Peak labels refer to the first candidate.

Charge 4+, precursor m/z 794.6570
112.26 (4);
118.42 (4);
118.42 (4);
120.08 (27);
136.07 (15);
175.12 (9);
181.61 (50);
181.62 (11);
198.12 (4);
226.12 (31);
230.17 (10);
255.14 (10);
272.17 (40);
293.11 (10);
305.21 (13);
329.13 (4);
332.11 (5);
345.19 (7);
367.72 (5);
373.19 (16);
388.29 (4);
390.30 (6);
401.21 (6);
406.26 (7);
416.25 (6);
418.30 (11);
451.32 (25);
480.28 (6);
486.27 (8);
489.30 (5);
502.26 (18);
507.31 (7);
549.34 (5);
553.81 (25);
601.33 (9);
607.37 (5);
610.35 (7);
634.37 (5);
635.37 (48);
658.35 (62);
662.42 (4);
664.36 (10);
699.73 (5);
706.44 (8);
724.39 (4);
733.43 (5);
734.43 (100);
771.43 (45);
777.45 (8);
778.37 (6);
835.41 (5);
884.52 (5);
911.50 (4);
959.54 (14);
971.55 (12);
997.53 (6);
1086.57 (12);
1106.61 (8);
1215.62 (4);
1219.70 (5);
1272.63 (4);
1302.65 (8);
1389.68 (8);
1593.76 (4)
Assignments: 120.08 [Imm-F], 136.07 [Imm-Y], 175.12 [y1+], 198.12 [PQ-CO internal], 226.12 [PQ internal], 255.14 [y2-NH3+], 272.17 [y2+], 293.11 [YE internal], 305.21 [intact tag], 332.11 [SED internal], 373.19 [PQF internal], 401.21 [y3+], 406.26 [b1+], 486.27 [PQFL internal], 489.30 [b2-H2O+], 502.26 [y4+], 507.31 [b2+], 601.33 [y5+], 607.37 [a3+], 635.37 [b3+], 658.35 [y6+], 706.44 [a4+], 734.43 [b4+], 771.43 [y7+], 778.37 [PQFLYE internal], 884.52 [y8+], 959.54 [b6+], 971.55 [y9+], 1086.57 [y10+], 1106.61 [b7+], 1215.62 [y11+], 1219.70 [b8+], 1302.65 [y12+], 1389.68 [y13+], 1593.76 [y15+]
Putative peptide: [TMTpro]-TTQVPQFLYEAGFSSEDSIIGVTEPR
Est. probability: 0.99
Close rivals: none found
Molecular formula: C136[13C]7H220N32[15N]2O47; Precursor mass error: -1.8 ppm; Explained intensity: 70%; Bonds covered: 21 of 25; Source protein: Probable ATP-dependent RNA helicase DHX37 (DHX37, Q8IY37); Residues: 282-307; Organism: Homo sapiens; Observed mass: 3174.599 Da

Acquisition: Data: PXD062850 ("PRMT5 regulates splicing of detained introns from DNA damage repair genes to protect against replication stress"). The sample originates from Homo sapiens. Recorded for this sample: material: Merkel cell carcinoma cells. Cleaved with trypsin. Fragmentation: HCD; instrument: Orbitrap Eclipse.